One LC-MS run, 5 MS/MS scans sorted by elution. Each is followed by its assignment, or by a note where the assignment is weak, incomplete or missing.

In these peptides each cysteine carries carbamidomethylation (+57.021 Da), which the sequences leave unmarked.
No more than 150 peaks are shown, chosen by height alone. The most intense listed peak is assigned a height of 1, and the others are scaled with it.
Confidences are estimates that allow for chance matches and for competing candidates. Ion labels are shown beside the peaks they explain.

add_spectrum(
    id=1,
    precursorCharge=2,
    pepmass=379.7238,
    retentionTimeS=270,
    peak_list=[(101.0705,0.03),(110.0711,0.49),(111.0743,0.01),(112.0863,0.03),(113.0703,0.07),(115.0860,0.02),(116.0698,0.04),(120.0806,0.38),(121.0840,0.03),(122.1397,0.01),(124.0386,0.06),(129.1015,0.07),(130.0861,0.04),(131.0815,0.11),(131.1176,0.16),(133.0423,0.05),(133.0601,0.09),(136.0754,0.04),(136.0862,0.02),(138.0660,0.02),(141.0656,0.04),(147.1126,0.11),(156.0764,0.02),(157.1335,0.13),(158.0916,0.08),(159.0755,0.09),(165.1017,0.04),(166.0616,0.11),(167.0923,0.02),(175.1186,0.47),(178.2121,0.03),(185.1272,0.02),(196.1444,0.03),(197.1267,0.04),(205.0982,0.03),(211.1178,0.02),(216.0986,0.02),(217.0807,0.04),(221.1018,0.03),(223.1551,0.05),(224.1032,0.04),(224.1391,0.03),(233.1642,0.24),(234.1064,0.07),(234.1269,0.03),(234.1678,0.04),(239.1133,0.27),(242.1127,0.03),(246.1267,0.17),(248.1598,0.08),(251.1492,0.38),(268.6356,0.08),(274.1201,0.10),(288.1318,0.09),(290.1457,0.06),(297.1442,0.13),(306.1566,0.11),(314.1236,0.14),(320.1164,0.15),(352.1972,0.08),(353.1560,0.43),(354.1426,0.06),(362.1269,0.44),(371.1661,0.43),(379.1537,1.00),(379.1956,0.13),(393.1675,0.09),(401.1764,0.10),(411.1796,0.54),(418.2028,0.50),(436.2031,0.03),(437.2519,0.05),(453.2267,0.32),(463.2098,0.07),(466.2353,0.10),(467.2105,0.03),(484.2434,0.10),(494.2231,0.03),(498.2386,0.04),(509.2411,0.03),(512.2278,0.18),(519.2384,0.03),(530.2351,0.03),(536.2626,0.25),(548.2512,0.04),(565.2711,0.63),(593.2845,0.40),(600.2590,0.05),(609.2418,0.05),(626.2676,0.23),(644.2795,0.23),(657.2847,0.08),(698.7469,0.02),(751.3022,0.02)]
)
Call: unknown

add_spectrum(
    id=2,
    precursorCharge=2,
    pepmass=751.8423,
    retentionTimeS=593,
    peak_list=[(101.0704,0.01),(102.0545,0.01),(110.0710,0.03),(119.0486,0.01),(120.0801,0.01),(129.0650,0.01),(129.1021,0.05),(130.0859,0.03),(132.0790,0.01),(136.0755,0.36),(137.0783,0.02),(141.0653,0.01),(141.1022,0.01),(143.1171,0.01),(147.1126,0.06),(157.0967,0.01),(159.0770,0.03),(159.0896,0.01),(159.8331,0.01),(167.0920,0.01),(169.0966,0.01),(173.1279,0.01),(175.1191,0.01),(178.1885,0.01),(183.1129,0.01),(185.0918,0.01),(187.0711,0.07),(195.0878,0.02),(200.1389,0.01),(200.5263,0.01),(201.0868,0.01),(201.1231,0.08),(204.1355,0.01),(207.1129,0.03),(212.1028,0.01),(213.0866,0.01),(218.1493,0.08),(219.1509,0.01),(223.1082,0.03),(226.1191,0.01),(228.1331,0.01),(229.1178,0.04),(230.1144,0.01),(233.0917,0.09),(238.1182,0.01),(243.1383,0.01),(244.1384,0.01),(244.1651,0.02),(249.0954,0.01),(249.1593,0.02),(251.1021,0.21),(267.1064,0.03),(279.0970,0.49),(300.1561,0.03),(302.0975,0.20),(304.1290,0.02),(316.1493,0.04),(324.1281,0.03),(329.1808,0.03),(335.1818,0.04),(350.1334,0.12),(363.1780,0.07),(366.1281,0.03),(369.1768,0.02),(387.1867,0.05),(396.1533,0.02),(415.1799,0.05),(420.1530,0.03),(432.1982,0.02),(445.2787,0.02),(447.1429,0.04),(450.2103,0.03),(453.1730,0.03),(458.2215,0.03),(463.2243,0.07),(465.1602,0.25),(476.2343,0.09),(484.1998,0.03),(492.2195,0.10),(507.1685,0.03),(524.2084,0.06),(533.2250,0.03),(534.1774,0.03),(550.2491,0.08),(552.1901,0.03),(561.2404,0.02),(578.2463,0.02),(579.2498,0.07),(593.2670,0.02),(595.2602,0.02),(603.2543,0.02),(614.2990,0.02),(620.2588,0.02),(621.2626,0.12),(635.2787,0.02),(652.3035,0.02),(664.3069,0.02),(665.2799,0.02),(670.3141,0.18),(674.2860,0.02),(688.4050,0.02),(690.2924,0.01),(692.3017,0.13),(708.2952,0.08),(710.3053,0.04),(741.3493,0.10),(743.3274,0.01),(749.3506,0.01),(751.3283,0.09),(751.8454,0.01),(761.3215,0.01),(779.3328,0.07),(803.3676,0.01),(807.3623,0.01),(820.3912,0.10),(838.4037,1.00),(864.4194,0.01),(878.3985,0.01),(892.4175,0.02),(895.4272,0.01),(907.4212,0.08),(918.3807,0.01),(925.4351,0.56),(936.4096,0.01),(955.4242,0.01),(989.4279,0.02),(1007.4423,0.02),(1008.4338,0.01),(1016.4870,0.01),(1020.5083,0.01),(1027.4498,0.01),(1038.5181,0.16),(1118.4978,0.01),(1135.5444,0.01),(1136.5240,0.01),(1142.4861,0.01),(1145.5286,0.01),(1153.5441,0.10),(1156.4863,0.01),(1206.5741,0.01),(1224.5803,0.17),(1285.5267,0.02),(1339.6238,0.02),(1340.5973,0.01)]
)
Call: no confident match

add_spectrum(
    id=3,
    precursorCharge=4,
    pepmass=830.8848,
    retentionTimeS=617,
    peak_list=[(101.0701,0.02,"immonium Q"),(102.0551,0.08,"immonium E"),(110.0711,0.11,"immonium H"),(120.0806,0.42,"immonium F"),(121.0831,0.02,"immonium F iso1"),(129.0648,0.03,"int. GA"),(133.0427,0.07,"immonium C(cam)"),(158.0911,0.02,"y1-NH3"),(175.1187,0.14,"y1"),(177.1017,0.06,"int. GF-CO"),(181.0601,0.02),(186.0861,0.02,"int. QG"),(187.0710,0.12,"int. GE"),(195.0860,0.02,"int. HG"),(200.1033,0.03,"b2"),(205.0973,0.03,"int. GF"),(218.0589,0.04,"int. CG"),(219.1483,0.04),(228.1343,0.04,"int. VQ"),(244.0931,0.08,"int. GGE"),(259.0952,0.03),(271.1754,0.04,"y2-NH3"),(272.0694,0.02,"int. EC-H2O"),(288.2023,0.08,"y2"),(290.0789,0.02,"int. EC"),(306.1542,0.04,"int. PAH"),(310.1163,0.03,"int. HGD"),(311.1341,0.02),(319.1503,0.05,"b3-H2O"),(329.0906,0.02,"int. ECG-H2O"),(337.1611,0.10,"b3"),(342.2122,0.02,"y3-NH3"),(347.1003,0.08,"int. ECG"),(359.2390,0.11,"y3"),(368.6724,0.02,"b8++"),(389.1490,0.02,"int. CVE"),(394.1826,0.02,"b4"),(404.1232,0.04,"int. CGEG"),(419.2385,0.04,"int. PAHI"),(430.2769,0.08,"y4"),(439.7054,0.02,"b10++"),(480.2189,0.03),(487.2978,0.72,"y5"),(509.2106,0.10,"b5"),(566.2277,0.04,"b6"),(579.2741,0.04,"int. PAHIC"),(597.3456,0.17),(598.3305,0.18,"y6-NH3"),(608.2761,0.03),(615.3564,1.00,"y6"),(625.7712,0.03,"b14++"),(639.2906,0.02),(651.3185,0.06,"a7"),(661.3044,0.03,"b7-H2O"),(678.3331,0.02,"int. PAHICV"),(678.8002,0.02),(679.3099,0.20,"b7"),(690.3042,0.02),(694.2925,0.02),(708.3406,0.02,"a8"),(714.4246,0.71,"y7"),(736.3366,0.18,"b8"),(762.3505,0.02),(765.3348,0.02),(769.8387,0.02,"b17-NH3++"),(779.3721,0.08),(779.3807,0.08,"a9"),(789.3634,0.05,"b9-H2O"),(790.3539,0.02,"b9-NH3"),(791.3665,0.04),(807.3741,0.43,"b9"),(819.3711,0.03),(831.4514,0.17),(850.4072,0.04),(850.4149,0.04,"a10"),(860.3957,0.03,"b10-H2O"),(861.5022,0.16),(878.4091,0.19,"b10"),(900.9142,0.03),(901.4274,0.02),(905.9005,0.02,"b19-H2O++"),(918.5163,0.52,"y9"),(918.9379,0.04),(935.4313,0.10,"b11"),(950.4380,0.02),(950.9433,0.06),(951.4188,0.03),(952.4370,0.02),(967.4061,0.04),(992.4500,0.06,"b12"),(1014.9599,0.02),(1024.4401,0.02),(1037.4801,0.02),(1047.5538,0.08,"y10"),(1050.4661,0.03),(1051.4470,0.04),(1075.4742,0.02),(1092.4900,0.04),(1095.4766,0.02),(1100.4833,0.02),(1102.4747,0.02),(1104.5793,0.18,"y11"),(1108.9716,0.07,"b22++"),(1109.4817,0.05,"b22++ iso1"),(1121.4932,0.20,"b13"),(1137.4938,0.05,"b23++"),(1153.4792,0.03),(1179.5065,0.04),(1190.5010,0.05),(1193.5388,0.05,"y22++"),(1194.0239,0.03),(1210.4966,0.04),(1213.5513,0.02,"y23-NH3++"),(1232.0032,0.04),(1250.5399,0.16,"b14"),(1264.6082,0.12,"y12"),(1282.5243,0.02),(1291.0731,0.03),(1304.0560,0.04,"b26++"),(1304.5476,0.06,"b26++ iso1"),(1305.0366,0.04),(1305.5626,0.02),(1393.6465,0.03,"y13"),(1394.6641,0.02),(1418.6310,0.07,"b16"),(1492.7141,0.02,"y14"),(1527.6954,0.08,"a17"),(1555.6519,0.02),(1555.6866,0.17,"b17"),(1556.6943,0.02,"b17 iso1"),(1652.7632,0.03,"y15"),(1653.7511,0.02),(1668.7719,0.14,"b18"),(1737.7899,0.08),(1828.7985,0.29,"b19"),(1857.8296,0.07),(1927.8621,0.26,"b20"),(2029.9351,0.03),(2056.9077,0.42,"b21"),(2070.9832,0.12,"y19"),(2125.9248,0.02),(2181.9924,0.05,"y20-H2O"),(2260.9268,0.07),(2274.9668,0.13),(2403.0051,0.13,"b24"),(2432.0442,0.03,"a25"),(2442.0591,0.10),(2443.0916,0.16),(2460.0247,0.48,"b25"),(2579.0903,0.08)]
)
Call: AQHGDGLGAAGGEEPAHICVECGEGFVQGAALR
Reliability: 99%
Precursor mass error: +0.1 ppm; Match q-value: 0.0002

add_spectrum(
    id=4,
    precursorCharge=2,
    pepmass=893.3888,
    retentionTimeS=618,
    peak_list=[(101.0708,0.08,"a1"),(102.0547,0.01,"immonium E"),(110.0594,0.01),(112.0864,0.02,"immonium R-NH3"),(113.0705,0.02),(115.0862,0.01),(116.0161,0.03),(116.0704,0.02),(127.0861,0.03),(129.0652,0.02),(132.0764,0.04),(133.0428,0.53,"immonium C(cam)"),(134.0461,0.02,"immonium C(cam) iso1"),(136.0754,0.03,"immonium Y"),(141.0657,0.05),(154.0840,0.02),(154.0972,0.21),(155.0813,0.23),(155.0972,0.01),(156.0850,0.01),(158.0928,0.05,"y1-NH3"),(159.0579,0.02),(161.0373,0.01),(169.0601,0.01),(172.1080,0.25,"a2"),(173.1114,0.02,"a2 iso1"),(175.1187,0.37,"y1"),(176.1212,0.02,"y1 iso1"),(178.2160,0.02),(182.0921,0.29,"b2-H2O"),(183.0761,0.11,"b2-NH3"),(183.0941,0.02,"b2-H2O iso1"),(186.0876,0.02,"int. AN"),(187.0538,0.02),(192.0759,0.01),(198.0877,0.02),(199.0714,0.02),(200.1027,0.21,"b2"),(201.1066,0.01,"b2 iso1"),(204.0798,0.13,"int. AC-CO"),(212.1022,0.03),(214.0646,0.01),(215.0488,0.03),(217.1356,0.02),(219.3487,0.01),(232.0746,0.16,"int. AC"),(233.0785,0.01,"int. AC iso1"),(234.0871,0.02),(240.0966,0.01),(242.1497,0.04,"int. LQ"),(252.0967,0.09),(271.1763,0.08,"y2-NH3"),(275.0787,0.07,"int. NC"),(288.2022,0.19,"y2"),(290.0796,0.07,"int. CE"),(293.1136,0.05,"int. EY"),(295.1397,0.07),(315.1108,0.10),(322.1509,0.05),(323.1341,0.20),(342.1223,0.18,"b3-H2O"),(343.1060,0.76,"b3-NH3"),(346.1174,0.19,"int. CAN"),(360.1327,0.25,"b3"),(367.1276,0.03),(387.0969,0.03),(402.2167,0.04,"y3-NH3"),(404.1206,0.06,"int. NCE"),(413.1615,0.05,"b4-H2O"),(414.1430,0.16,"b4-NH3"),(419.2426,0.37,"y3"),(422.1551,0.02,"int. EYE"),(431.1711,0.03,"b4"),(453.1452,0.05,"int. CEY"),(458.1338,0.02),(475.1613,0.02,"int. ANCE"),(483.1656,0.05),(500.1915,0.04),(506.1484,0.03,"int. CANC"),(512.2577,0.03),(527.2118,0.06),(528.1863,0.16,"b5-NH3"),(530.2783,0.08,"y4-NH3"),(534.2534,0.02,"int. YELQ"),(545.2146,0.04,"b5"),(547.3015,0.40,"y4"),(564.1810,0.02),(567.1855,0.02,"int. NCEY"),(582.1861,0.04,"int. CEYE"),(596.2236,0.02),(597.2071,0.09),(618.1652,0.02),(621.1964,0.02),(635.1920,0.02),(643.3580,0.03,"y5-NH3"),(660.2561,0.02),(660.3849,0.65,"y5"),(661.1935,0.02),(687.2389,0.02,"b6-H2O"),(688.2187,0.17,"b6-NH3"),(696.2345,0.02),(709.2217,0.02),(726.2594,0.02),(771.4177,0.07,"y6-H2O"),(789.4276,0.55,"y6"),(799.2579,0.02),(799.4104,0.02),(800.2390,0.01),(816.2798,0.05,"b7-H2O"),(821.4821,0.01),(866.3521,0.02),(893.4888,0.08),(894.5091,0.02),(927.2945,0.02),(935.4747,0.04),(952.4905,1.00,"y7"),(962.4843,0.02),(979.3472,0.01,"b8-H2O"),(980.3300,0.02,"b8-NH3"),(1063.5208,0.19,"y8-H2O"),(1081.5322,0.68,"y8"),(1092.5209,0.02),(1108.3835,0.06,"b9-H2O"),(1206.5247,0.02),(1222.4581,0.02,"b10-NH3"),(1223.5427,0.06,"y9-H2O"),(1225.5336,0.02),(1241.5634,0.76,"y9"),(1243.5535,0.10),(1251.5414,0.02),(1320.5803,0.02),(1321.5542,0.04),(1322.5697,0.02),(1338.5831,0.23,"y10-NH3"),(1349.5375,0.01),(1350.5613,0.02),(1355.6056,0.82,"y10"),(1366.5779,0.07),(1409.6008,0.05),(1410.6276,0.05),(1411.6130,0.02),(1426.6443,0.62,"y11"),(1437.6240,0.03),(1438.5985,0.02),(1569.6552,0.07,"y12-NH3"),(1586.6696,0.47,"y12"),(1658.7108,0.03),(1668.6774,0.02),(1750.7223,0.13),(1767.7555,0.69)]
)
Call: QACANCEYELQMLR
Reliability: 99%
Precursor mass error: -0.8 ppm; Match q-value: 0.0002

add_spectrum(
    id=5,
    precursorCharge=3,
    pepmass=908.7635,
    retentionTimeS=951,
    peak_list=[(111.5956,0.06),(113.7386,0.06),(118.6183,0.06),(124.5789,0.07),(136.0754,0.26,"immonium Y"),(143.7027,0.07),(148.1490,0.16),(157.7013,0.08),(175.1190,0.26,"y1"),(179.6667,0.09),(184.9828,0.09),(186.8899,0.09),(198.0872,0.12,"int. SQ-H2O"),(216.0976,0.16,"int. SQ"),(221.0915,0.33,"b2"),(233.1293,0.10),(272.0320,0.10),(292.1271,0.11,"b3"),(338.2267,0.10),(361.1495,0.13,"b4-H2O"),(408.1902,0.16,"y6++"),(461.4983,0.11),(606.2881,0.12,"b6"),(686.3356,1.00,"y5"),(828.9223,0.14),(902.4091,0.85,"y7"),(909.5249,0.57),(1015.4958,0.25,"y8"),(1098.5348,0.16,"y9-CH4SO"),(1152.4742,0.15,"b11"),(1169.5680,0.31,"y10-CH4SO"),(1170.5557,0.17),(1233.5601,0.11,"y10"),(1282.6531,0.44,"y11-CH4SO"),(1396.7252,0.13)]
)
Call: YGASQVEDMGNIILAM(+15.99)ISEPYNHR
Reliability: 85%
Runners-up: YGASQVEDM(+15.99)GNIILAMISEPYNHR (5%)
Localization is not certain.
Precursor mass error: +0.1 ppm; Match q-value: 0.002

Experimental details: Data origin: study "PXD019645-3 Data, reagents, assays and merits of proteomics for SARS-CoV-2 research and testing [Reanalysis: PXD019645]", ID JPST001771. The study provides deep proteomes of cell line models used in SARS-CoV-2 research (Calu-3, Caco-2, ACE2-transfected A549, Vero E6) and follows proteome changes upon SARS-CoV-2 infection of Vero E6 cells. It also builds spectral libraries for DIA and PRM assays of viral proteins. Digest: trypsin. Mass spectrometer used: Orbitrap Fusion Lumos.